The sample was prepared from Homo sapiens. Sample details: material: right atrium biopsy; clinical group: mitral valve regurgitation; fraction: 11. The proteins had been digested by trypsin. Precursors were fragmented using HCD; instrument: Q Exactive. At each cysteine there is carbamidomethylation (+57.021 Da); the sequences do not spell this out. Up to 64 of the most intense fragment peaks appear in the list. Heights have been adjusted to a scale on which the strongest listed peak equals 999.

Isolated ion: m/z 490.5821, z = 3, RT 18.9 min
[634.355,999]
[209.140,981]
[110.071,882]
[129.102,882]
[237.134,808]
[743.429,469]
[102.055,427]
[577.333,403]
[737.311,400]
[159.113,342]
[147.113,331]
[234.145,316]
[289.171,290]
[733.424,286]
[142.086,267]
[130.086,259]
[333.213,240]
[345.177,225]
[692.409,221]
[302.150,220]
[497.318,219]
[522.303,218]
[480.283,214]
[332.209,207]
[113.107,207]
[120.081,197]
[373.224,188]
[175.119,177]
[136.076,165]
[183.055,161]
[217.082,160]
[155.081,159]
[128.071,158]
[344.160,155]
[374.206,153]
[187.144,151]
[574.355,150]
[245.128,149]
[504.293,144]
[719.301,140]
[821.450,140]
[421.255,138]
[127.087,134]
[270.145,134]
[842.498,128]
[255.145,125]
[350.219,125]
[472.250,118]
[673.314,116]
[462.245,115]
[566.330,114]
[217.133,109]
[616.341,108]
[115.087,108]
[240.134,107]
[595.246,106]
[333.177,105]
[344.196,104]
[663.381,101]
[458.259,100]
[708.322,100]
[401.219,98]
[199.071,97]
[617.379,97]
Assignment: AKM(ox)SSSEVGPFVSK (0.99)
Chemical formula: C63H104N16O22S
Calculated mass: 1468.7232 Da
Share of listed intensity explained: 39%
Cleavages seen: 7 of 13
From protein: Methylglutaconyl-CoA hydratase, mitochondrial (AUH, Q13825)
Neutral mass: 1468.724 Da
Residues the ladder does not order: A1-E7
Annotated peaks:
- y1, 147.113
- y2, 234.145
- y3, 333.213
- y4, 480.283
- y5, 577.333
- y5++, 289.171
- y6, 634.355
- y7, 733.424
- b7, 737.311
- y1-H2O, 129.102
- y1-NH3, 130.086
- y6-H2O, 616.341
- b7-CH4SO, 673.314
- b7-H2O, 719.301
- internal GPF, 302.150
- internal PFV, 344.196
- internal VGPF, 401.219
- imm E, 102.055
- imm F, 120.081